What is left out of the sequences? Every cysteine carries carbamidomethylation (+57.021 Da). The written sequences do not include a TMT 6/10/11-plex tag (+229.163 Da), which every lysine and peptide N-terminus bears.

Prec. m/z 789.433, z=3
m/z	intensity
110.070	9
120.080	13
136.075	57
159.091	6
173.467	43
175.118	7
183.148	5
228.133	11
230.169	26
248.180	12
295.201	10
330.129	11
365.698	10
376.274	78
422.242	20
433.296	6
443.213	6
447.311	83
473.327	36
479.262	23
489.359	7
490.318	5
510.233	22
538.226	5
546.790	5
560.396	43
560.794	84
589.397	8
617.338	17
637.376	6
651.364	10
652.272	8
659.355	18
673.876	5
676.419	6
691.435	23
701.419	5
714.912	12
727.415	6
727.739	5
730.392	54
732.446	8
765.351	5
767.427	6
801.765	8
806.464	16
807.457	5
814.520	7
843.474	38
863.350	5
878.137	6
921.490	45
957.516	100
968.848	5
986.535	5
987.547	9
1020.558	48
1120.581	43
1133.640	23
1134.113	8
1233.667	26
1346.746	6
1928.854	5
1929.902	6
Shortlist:
  SLGGDALNYLIVDDMIAK [0.90]
Molecular formula: C100[13C]8H178N22[15N]2O32S; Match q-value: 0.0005; Protein match: Heat shock protein 70-like protein (CTHT_0015230, G0S1X9); Protein positions: 284-301; Taxon: Chaetomium thermophilum; Order not fixed by the main ion series: S1-D5
Assigned peaks: imm. Y (136.075) | int LN (228.133) | intact tag (230.169) | int VDD (330.129) | y1 (376.274) | int IVDD (443.213) | y2 (447.311) | y3 (560.396) | b5 (659.355) | y4 (691.435) | b6 (730.392) | y5 (806.464) | b7 (843.474) | y6 (921.490) | b8 (957.516) | y7 (1020.558) | b9 (1120.581) | y8 (1133.640) | b10 (1233.667) | b11 (1346.746)

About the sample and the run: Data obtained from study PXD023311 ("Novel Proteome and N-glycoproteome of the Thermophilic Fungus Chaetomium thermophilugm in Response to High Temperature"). The sample comes from Thermochaetoides thermophila. Sample conditions: strain: CGMCC 3.17990; material: mycelium; medium: CCM medium; time: 3 days growth; temperature: 30, 50 and 55 °C mixed in one TMT set; fraction: 4. Digestion of the proteins employed trypsin. MS instrument: Q Exactive Plus | fragmentation: HCD.